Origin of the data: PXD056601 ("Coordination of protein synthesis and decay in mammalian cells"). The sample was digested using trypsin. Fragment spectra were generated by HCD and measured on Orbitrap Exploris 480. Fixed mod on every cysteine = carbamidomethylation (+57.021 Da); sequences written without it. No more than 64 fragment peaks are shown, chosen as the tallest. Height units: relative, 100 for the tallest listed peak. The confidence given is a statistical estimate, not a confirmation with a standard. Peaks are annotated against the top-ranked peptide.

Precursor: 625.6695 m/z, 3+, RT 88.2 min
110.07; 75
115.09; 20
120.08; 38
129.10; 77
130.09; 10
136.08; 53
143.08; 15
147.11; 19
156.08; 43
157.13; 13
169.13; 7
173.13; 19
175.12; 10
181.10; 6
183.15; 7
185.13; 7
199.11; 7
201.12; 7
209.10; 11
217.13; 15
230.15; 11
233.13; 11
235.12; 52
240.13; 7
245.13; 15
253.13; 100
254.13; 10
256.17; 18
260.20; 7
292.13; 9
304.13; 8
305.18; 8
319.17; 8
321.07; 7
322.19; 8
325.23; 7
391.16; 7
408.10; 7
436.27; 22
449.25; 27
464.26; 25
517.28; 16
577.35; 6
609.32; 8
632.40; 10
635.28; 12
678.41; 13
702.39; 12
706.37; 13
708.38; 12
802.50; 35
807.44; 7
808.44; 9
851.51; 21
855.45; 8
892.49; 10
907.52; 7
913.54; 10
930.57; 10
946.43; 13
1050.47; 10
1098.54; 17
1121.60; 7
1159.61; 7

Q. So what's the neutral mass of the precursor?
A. M = (m/z − 1.00728) × 3 = 1873.987 Da.

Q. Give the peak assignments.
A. 253.13 (y2) | 110.07 (imm(H)) | 235.12 (y2-18) | 156.08 (y1) | 120.08 (imm(F)) | 449.25 (y4) | 464.26 (b5) | 436.27 (a5) | 115.09 (a2) | 256.17 (b3) | 1098.54 (b10) | 143.08 (b2) | 706.37 (y12^2+) | 635.28 (int PFFQD) | 708.38 (b7) | 892.49 (y8) | 322.19 (int LAH) | 855.45 (b8) | 325.23 (int KPV) | 391.16 (int FQD) | 577.35 (y5)

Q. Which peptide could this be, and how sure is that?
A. AALAHPFFQDVTKPVPH, firm, 99%

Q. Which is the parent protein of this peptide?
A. Cyclin-dependent kinase 2 (Cdk2, P97377), residues 327 to 343.

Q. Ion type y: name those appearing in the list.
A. y1, y2, y4, y5, y8 and y12.

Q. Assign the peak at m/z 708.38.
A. m/z 708.38, ion b7, the first 7 residues (AALAHPF), charge 1+.

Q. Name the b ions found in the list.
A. b2, b3, b5, b7, b8 and b10.